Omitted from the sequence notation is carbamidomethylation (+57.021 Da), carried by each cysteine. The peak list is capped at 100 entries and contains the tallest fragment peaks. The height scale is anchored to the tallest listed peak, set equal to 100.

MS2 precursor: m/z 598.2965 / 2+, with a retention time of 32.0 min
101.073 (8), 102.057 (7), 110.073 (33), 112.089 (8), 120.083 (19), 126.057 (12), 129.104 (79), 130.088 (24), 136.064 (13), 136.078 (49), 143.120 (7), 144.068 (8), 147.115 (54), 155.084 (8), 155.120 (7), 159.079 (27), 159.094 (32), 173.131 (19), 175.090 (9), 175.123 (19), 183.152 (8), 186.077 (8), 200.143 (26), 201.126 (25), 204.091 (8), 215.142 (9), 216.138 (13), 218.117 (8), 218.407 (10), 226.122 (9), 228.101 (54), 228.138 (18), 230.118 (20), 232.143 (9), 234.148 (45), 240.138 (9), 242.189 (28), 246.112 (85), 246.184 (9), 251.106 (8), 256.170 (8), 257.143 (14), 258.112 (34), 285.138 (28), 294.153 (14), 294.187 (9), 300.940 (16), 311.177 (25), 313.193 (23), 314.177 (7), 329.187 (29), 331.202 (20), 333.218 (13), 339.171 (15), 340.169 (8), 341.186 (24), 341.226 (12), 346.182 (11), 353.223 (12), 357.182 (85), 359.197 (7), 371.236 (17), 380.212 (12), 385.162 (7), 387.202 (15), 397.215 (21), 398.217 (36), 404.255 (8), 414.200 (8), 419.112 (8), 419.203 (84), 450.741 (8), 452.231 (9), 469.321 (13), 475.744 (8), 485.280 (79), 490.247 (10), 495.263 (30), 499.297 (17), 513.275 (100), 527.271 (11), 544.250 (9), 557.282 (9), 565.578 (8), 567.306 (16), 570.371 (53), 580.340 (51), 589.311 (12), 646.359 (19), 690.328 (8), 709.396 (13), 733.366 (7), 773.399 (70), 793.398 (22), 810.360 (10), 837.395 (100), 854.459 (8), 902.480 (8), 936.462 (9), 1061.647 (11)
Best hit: TGSLPM(+15.99)EAVM(+15.99)K (98%)
Monoisotopic mass: 1194.5624 Da | Mass error: +13.4 ppm | Intensity explained: 31% | Protein: Probable butyrate kinase (buk, A0A2X0QIZ3) | Position in protein: 226-236 | Organism: Brochothrix thermosphacta | Residues whose order the peaks leave open: T1-G2, P5-V9
Peak labels: imm(E) at 102.06, y1-H2O at 129.10, y1-NH3 at 130.09, y1 at 147.12, b2 at 159.08, a3 at 218.12, b3-H2O at 228.10, b3 at 246.11, y2 at 294.15, a4 at 331.20, b4-H2O at 341.19, b4 at 359.20, y7-CH4SO 2+ at 387.20, y7 2+ at 419.20, y8 2+ at 475.74, PM(+15.99)EAV internal at 544.25, y7-CH4SO at 773.40, y7 at 837.40

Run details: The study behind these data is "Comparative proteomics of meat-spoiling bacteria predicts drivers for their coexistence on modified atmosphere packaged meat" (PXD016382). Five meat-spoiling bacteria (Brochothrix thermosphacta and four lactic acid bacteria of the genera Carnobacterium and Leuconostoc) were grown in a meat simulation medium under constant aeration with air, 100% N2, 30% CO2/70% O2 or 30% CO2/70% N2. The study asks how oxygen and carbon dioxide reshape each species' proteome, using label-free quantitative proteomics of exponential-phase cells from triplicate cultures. The sample: material: bacterial cells; medium: meat simulation medium; time: exponential growth phase. The proteins had been digested by trypsin. Tandem mass spectra were obtained on Q Exactive HF-X by means of HCD fragmentation.